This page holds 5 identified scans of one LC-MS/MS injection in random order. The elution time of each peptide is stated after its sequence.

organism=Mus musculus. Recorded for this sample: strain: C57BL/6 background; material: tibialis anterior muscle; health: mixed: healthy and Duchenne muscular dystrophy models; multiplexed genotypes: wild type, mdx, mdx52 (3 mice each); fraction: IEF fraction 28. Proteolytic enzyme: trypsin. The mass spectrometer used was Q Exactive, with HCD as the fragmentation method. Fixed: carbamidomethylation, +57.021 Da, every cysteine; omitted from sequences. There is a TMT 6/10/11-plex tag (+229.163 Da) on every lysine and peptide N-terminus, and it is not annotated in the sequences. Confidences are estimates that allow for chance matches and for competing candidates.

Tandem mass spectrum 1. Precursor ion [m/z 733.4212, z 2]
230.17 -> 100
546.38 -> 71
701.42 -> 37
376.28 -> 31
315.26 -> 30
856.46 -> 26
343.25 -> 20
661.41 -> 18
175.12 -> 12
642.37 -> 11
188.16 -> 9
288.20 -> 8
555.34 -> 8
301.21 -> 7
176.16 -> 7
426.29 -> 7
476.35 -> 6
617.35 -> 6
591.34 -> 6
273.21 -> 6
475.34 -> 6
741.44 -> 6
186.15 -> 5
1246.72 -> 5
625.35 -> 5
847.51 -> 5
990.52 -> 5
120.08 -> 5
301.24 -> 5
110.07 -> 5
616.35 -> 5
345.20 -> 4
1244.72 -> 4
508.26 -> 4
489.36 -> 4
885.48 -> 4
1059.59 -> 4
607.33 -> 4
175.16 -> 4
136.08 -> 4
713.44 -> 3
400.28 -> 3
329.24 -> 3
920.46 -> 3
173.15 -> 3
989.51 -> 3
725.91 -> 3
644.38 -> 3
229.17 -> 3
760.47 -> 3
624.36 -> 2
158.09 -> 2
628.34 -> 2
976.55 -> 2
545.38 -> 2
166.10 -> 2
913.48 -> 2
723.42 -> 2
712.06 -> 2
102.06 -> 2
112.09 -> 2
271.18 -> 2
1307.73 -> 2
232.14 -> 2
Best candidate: IM(+15.99)ESVN(+0.98)GLK (secure, 99%)
Peaks accounted for:
230.17 -> 100 (cleaved tag)
546.38 -> 71 (y3)
701.42 -> 37 (p-CH4SO++)
376.28 -> 31 (y1)
315.26 -> 30 (a1)
856.46 -> 26 (b6-CH4SO)
343.25 -> 20 (b1)
661.41 -> 18 (y4)
175.12 -> 12 (?)
642.37 -> 11 (b4-CH4SO)
188.16 -> 9 (?)
288.20 -> 8 (?)
555.34 -> 8 (b3-CH4SO)
301.21 -> 7 (?)
176.16 -> 7 (?)
426.29 -> 7 (b2-CH4SO)
476.35 -> 6 (?)
617.35 -> 6 (?)
591.34 -> 6 (a3)
273.21 -> 6 (?)
475.34 -> 6 (?)
741.44 -> 6 (b5-CH4SO)
186.15 -> 5 (?)
1246.72 -> 5 (?)
625.35 -> 5 (?)
847.51 -> 5 (y6)
990.52 -> 5 (?)
120.08 -> 5 (?)
301.24 -> 5 (?)
110.07 -> 5 (?)
616.35 -> 5 (?)
345.20 -> 4 (?)
1244.72 -> 4 (?)
508.26 -> 4 (?)
489.36 -> 4 (y2)
885.48 -> 4 (?)
1059.59 -> 4 (y8-CH4SO)
607.33 -> 4 (?)
175.16 -> 4 (?)
136.08 -> 4 (?)
713.44 -> 3 (?)
400.28 -> 3 (?)
329.24 -> 3 (?)
920.46 -> 3 (b6)
173.15 -> 3 (?)
989.51 -> 3 (?)
725.91 -> 3 (?)
644.38 -> 3 (y4-NH3)
229.17 -> 3 (?)
760.47 -> 3 (y5)
624.36 -> 2 (?)
158.09 -> 2 (?)
628.34 -> 2 (?)
976.55 -> 2 (y7)
545.38 -> 2 (?)
166.10 -> 2 (?)
913.48 -> 2 (b7-CH4SO)
723.42 -> 2 (?)
712.06 -> 2 (?)
102.06 -> 2 (immonium E)
112.09 -> 2 (?)
271.18 -> 2 (?)
1307.73 -> 2 (?)
232.14 -> 2 (?)
Elution time: 38.5 minutes

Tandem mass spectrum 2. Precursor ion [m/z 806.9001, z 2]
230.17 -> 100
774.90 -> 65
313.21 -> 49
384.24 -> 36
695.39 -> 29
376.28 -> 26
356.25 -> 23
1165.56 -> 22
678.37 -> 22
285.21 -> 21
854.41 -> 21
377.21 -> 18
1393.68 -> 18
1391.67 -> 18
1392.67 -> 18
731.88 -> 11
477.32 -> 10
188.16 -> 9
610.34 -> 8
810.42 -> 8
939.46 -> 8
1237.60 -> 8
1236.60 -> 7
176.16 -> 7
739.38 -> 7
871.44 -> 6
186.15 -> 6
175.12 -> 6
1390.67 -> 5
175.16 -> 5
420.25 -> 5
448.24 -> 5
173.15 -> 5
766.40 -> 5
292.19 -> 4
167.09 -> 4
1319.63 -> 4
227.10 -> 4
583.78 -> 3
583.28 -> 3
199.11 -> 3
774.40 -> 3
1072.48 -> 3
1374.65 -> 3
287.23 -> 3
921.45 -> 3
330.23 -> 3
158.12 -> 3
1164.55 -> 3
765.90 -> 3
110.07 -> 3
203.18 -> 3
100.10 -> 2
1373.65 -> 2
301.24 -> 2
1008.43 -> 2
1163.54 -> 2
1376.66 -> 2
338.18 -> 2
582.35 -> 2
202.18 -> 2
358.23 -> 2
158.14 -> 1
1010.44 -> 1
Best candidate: M(+15.99)APEEDW(+31.99)TK (probable, 90%)
Peaks accounted for:
230.17 -> 100 (cleaved tag)
774.90 -> 65 (p-CH4SO++)
313.21 -> 49 (?)
384.24 -> 36 (b2-CH4SO)
695.39 -> 29 (y3)
376.28 -> 26 (y1)
356.25 -> 23 (?)
1165.56 -> 22 (y7)
678.37 -> 22 (y3-NH3)
285.21 -> 21 (?)
854.41 -> 21 (b6-CH4SO)
377.21 -> 18 (b1)
1393.68 -> 18 (?)
1391.67 -> 18 (?)
1392.67 -> 18 (?)
731.88 -> 11 (?)
477.32 -> 10 (y2)
188.16 -> 9 (?)
610.34 -> 8 (b4-CH4SO)
810.42 -> 8 (y4)
939.46 -> 8 (y5)
1237.60 -> 8 (y8 M+1)
1236.60 -> 7 (y8)
176.16 -> 7 (?)
739.38 -> 7 (b5-CH4SO)
871.44 -> 6 (?)
186.15 -> 6 (?)
175.12 -> 6 (?)
1390.67 -> 5 (?)
175.16 -> 5 (?)
420.25 -> 5 (a2)
448.24 -> 5 (b2)
173.15 -> 5 (?)
766.40 -> 5 (?)
292.19 -> 4 (?)
167.09 -> 4 (?)
1319.63 -> 4 (?)
227.10 -> 4 (?)
583.78 -> 3 (y7++ M+1)
583.28 -> 3 (y7++)
199.11 -> 3 (?)
774.40 -> 3 (?)
1072.48 -> 3 (b7-CH4SO)
1374.65 -> 3 (?)
287.23 -> 3 (?)
921.45 -> 3 (y5-H2O)
330.23 -> 3 (?)
158.12 -> 3 (?)
1164.55 -> 3 (?)
765.90 -> 3 (?)
110.07 -> 3 (?)
203.18 -> 3 (?)
100.10 -> 2 (?)
1373.65 -> 2 (?)
301.24 -> 2 (?)
1008.43 -> 2 (?)
1163.54 -> 2 (?)
1376.66 -> 2 (?)
338.18 -> 2 (?)
582.35 -> 2 (?)
202.18 -> 2 (?)
358.23 -> 2 (?)
158.14 -> 1 (?)
1010.44 -> 1 (?)
Elution time: 32.2 minutes

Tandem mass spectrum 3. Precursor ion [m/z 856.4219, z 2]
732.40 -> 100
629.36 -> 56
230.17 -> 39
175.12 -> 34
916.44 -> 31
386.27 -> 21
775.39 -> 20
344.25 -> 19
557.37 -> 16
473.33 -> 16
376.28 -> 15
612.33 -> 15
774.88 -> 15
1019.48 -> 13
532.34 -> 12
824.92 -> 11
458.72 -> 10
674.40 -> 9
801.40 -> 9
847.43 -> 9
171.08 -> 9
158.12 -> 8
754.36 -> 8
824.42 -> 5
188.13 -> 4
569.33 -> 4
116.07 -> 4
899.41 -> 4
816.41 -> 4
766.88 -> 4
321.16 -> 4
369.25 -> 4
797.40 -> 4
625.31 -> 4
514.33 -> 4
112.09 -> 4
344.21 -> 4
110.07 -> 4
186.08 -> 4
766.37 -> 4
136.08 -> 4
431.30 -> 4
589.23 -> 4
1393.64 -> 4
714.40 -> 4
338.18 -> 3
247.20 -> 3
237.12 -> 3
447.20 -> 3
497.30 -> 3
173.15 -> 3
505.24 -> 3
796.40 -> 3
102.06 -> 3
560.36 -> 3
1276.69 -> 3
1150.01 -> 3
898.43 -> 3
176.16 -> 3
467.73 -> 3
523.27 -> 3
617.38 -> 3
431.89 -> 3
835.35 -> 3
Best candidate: RQN(+0.98)GDDPLM(+15.99)TYR (probable, 95%); RQN(+0.98)GDDP(+15.99)LMTYR (outside chance, 5%)
Same sequence; the site is what is uncertain.
Peaks accounted for for the first candidate:
732.40 -> 100 (y6-CH4SO)
629.36 -> 56 (b3)
230.17 -> 39 (cleaved tag)
175.12 -> 34 (y1)
916.44 -> 31 (b6)
386.27 -> 21 (b1)
775.39 -> 20 (?)
344.25 -> 19 (?)
557.37 -> 16 (?)
473.33 -> 16 (?)
376.28 -> 15 (?)
612.33 -> 15 (b3-NH3)
774.88 -> 15 (?)
1019.48 -> 13 (y9-CH4SO)
532.34 -> 12 (?)
824.92 -> 11 (?)
458.72 -> 10 (b6++)
674.40 -> 9 (?)
801.40 -> 9 (b5)
847.43 -> 9 (y7-CH4SO)
171.08 -> 9 (?)
158.12 -> 8 (?)
754.36 -> 8 (?)
824.42 -> 5 (p-CH4SO++)
188.13 -> 4 (?)
569.33 -> 4 (?)
116.07 -> 4 (?)
899.41 -> 4 (b6-NH3)
816.41 -> 4 (?)
766.88 -> 4 (?)
321.16 -> 4 (y2-NH3)
369.25 -> 4 (?)
797.40 -> 4 (?)
625.31 -> 4 (?)
514.33 -> 4 (b2)
112.09 -> 4 (immonium R-NH3)
344.21 -> 4 (?)
110.07 -> 4 (?)
186.08 -> 4 (?)
766.37 -> 4 (?)
136.08 -> 4 (immonium Y)
431.30 -> 4 (?)
589.23 -> 4 (?)
1393.64 -> 4 (?)
714.40 -> 4 (?)
338.18 -> 3 (y2)
247.20 -> 3 (?)
237.12 -> 3 (?)
447.20 -> 3 (?)
497.30 -> 3 (b2-NH3)
173.15 -> 3 (?)
505.24 -> 3 (?)
796.40 -> 3 (y6)
102.06 -> 3 (?)
560.36 -> 3 (?)
1276.69 -> 3 (?)
1150.01 -> 3 (?)
898.43 -> 3 (b6-H2O)
176.16 -> 3 (?)
467.73 -> 3 (?)
523.27 -> 3 (?)
617.38 -> 3 (?)
431.89 -> 3 (?)
835.35 -> 3 (?)
Elution time: 26.3 minutes

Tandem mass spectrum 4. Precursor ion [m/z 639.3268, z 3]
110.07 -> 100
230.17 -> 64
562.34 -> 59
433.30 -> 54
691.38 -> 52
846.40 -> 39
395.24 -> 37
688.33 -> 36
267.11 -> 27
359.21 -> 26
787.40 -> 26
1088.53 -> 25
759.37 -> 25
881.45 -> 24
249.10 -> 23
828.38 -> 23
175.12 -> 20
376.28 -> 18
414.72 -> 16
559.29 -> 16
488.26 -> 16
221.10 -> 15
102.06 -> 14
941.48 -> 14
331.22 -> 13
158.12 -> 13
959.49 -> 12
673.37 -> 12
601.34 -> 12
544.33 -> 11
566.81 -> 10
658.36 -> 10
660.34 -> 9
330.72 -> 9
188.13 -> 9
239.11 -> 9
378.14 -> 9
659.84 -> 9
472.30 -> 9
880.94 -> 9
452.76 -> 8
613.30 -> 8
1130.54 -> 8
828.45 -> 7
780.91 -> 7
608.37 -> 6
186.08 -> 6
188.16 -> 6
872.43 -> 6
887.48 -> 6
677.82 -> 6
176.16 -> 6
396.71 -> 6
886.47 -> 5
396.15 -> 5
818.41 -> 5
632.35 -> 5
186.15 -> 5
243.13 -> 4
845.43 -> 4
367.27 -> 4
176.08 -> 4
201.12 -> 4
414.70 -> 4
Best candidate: EEAEASLEHEEGK (secure, 99%)
Peaks accounted for:
110.07 -> 100 (immonium H)
230.17 -> 64 (cleaved tag)
562.34 -> 59 (y3)
433.30 -> 54 (y2)
691.38 -> 52 (y4)
846.40 -> 39 (b6)
395.24 -> 37 (?)
688.33 -> 36 (b4)
267.11 -> 27 (internal EH)
359.21 -> 26 (b1)
787.40 -> 26 (?)
1088.53 -> 25 (b8)
759.37 -> 25 (b5)
881.45 -> 24 (?)
249.10 -> 23 (internal EH-H2O)
828.38 -> 23 (?)
175.12 -> 20 (?)
376.28 -> 18 (y1)
414.72 -> 16 (y5++)
559.29 -> 16 (b3)
488.26 -> 16 (b2)
221.10 -> 15 (?)
102.06 -> 14 (immonium E)
941.48 -> 14 (b7-H2O)
331.22 -> 13 (a1)
158.12 -> 13 (?)
959.49 -> 12 (b7)
673.37 -> 12 (y4-H2O)
601.34 -> 12 (?)
544.33 -> 11 (y3-H2O)
566.81 -> 10 (?)
658.36 -> 10 (?)
660.34 -> 9 (a4)
330.72 -> 9 (?)
188.13 -> 9 (?)
239.11 -> 9 (internal EH-CO)
378.14 -> 9 (internal EHE-H2O)
659.84 -> 9 (?)
472.30 -> 9 (?)
880.94 -> 9 (?)
452.76 -> 8 (?)
613.30 -> 8 (b9++)
1130.54 -> 8 (?)
828.45 -> 7 (?)
780.91 -> 7 (?)
608.37 -> 6 (?)
186.08 -> 6 (?)
188.16 -> 6 (?)
872.43 -> 6 (?)
887.48 -> 6 (?)
677.82 -> 6 (b10++)
176.16 -> 6 (?)
396.71 -> 6 (?)
886.47 -> 5 (?)
396.15 -> 5 (internal EHE)
818.41 -> 5 (a6)
632.35 -> 5 (?)
186.15 -> 5 (?)
243.13 -> 4 (internal LE)
845.43 -> 4 (?)
367.27 -> 4 (?)
176.08 -> 4 (?)
201.12 -> 4 (internal SL)
414.70 -> 4 (?)
Elution time: 27.1 minutes

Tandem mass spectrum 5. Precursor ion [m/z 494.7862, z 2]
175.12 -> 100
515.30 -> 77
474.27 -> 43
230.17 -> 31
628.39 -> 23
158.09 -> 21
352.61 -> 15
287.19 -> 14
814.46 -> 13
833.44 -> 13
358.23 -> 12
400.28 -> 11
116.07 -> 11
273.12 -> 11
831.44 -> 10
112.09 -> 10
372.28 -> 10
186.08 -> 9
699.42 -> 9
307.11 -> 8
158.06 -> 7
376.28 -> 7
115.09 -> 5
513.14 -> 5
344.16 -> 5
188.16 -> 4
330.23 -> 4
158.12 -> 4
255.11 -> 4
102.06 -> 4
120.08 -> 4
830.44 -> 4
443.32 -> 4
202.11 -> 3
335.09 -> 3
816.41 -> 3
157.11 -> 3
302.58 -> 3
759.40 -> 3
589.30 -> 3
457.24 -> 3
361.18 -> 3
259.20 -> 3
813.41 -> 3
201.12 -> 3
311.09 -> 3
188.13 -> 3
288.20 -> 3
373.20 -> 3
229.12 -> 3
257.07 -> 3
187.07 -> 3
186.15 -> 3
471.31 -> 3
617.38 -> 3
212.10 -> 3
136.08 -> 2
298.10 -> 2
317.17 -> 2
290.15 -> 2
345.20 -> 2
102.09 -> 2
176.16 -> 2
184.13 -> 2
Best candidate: GIDLAN(+0.98)R (secure, 99%)
Peaks accounted for:
175.12 -> 100 (y1)
515.30 -> 77 (b3)
474.27 -> 43 (y4)
230.17 -> 31 (cleaved tag)
628.39 -> 23 (b4)
158.09 -> 21 (y1-NH3)
352.61 -> 15 (?)
287.19 -> 14 (b1)
814.46 -> 13 (b6)
833.44 -> 13 (?)
358.23 -> 12 (?)
400.28 -> 11 (b2)
116.07 -> 11 (?)
273.12 -> 11 (y2-NH3)
831.44 -> 10 (?)
112.09 -> 10 (immonium R-NH3)
372.28 -> 10 (a2)
186.08 -> 9 (?)
699.42 -> 9 (b5)
307.11 -> 8 (?)
158.06 -> 7 (?)
376.28 -> 7 (?)
115.09 -> 5 (?)
513.14 -> 5 (?)
344.16 -> 5 (y3-NH3)
188.16 -> 4 (?)
330.23 -> 4 (?)
158.12 -> 4 (?)
255.11 -> 4 (?)
102.06 -> 4 (?)
120.08 -> 4 (?)
830.44 -> 4 (?)
443.32 -> 4 (?)
202.11 -> 3 (?)
335.09 -> 3 (?)
816.41 -> 3 (?)
157.11 -> 3 (y1-H2O)
302.58 -> 3 (?)
759.40 -> 3 (?)
589.30 -> 3 (y5)
457.24 -> 3 (y4-NH3)
361.18 -> 3 (y3)
259.20 -> 3 (a1)
813.41 -> 3 (?)
201.12 -> 3 (internal ID-CO)
311.09 -> 3 (?)
188.13 -> 3 (?)
288.20 -> 3 (?)
373.20 -> 3 (?)
229.12 -> 3 (internal ID)
257.07 -> 3 (?)
187.07 -> 3 (internal AN(+0.98))
186.15 -> 3 (?)
471.31 -> 3 (?)
617.38 -> 3 (?)
212.10 -> 3 (?)
136.08 -> 2 (?)
298.10 -> 2 (?)
317.17 -> 2 (?)
290.15 -> 2 (y2)
345.20 -> 2 (?)
102.09 -> 2 (?)
176.16 -> 2 (?)
184.13 -> 2 (?)
Elution time: 32.4 minutes